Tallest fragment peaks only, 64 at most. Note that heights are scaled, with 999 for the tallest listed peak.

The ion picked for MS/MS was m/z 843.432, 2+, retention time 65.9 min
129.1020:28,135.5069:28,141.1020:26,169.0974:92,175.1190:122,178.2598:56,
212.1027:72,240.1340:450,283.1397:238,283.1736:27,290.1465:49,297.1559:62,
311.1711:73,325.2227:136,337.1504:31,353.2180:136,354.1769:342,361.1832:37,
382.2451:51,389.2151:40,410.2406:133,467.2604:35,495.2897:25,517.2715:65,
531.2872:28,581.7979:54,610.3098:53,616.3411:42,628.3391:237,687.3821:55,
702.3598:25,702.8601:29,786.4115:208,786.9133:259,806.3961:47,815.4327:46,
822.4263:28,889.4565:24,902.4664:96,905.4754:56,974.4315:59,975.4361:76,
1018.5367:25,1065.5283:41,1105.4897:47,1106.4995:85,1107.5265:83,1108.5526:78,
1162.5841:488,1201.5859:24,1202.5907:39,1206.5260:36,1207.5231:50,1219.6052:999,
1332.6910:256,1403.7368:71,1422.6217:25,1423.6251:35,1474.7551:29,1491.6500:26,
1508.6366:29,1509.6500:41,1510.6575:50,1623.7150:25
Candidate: (carb)-APAAIGPYSQAVQVDR 80%
Measured neutral mass: 1684.849 Da
Marked peaks:
129.1020:28 = ?,135.5069:28 = ?,141.1020:26 = internal PA-CO,169.0974:92 = internal PA,175.1190:122 = y1,178.2598:56 = ?,
212.1027:72 = b2,240.1340:450 = internal PAA,283.1397:238 = b3,283.1736:27 = ?,290.1465:49 = y2,297.1559:62 = ?,
311.1711:73 = ?,325.2227:136 = ?,337.1504:31 = ?,353.2180:136 = internal PAAI,354.1769:342 = b4,361.1832:37 = ?,
382.2451:51 = ?,389.2151:40 = y3,410.2406:133 = internal PAAIG,467.2604:35 = b5,495.2897:25 = ?,517.2715:65 = y4,
531.2872:28 = ?,581.7979:54 = y10 2+,610.3098:53 = y11 2+,616.3411:42 = y5,628.3391:237 = ?,687.3821:55 = y6,
702.3598:25 = y13 2+,702.8601:29 = y13 2+ M+1,786.4115:208 = y15 2+,786.9133:259 = y15 2+ M+1,806.3961:47 = ?,815.4327:46 = y7,
822.4263:28 = ?,889.4565:24 = ?,902.4664:96 = y8,905.4754:56 = ?,974.4315:59 = ?,975.4361:76 = ?,
1018.5367:25 = ?,1065.5283:41 = y9,1105.4897:47 = ?,1106.4995:85 = ?,1107.5265:83 = ?,1108.5526:78 = ?,
1162.5841:488 = y10,1201.5859:24 = y11-H2O,1202.5907:39 = y11-NH3,1206.5260:36 = ?,1207.5231:50 = ?,1219.6052:999 = y11,
1332.6910:256 = y12,1403.7368:71 = y13,1422.6217:25 = ?,1423.6251:35 = ?,1474.7551:29 = y14,1491.6500:26 = ?,
1508.6366:29 = ?,1509.6500:41 = ?,1510.6575:50 = ?,1623.7150:25 = ?

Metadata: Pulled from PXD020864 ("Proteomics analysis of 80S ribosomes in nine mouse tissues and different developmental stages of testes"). Sample: Mus musculus. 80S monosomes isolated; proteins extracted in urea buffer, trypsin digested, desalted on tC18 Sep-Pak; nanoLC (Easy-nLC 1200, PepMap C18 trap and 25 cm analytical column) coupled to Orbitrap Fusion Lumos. Sample conditions: material: kidney; time: adult; extract: 80S ribosome (monosome) proteins. The digest was prepared with trypsin. Measured on Orbitrap Fusion Lumos (HCD).